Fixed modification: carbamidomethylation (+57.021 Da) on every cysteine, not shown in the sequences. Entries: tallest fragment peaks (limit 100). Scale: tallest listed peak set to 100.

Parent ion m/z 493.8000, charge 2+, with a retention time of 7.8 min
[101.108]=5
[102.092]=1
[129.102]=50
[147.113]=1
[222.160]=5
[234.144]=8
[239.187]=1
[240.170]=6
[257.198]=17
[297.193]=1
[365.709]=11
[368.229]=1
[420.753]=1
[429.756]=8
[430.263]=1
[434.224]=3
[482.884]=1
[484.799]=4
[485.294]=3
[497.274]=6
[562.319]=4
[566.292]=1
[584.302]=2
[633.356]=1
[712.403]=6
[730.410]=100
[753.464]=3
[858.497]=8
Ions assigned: 147.113 y1, 234.144 y2, 434.224 y4, 562.319 y5, 633.356 y6, 730.410 y7, 365.709 y7^2, 858.497 y8, 429.756 y8^2, 257.198 b2, 753.464 b7, 420.753 b8^2, 129.102 y1-H2O, 712.403 y7-H2O, 239.187 b2-H2O, 240.170 b2-NH3, 368.229 b7-H2O^2, 101.108 a1, 484.799 precursor-H2O^2, 485.294 precursor-NH3^2, 297.193 internal KPA, 497.274 internal PAKAE, 584.302 internal PAKAES
Possible identities:
1) KKPAKAESK | 90%
Modifications: none | Elemental formula: C43H79N13O13 | Theoretical neutral mass: 985.5920 Da | Intensity explained: 96% | Bonds covered: 7 of 8 | From protein: Very long-chain specific acyl-CoA dehydrogenase, mitochondrial (ACADVL, P49748) | Organism: Homo sapiens | Observed mass: 985.585 Da | Order taken from the database: A6-E7

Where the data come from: The sample was sourced from Homo sapiens. The fragmentation method was HCD.